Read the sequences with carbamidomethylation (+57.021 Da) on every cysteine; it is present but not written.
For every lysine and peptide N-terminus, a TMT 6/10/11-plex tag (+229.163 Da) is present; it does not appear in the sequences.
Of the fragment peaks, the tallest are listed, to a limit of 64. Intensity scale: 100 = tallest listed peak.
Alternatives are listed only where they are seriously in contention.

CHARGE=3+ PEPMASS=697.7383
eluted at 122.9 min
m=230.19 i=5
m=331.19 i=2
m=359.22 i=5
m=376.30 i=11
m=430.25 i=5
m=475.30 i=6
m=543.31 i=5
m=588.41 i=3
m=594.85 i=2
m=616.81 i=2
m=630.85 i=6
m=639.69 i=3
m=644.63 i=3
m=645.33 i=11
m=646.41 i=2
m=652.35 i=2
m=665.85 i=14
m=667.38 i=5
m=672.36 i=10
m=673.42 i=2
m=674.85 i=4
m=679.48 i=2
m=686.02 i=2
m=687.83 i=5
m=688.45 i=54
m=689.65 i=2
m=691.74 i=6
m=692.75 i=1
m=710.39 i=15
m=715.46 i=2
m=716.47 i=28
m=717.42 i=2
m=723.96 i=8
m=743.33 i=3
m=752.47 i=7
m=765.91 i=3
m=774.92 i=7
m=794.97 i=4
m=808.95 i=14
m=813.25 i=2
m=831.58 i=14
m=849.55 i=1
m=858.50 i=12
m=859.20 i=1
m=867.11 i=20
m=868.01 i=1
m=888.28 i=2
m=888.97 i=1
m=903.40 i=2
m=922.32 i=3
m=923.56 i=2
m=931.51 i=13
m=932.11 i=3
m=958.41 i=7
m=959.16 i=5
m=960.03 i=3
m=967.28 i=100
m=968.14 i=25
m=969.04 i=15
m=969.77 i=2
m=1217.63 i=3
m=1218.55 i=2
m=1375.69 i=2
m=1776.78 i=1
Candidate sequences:
1. EALEACKDAGLVK, 99%
Modified residues: only the fixed ones; Calculated mass: 2090.2014 Da; Error: -4.0 ppm; Share of listed intensity explained: 53%; Bonds covered: 12 of 12; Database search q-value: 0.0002; Source protein: Aldo-keto reductase family 1 member D1 (Akr1d1, P31210); Location: 151-163; Taxon: Rattus norvegicus; Measured neutral mass: 2090.193 Da; Peptide ends: one end was not made by the enzyme
Ions assigned: a1 = 331.19, y1 = 376.30, b2 = 430.25, y2 = 475.30, b3 = 543.31, y3 = 588.41, y7++ = 594.85, b7++ = 630.85, y4 = 645.33, y4 isotope = 646.41, y8-H2O++ = 665.85, b4 = 672.36, b4 isotope = 673.42, y8++ = 674.85, b8-H2O++ = 679.48, b8++ = 688.45, prec-H2O+++ = 691.74, y9++ = 710.39, y5 = 716.47, y5 isotope = 717.42, b9++ = 723.96, b5 = 743.33, b10++ = 752.47, y10-H2O++ = 765.91, y10++ = 774.92, b11++ = 808.95, y6 or y11++ = 831.58, y12++ = 867.11, b6 = 903.40, b8 = 1375.69

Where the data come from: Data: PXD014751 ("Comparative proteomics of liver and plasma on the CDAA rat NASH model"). The sample comes from Rattus norvegicus. Sample conditions: strain: Han Wistar (RjHan:WI); time: 12 weeks on diet; diet: CDAA and CSAA animals mixed in one TMT plex. Digest: trypsin. The instrument was Orbitrap Fusion Lumos, and the fragmentation method was CID. Fragment tolerance: 0.5 m/z.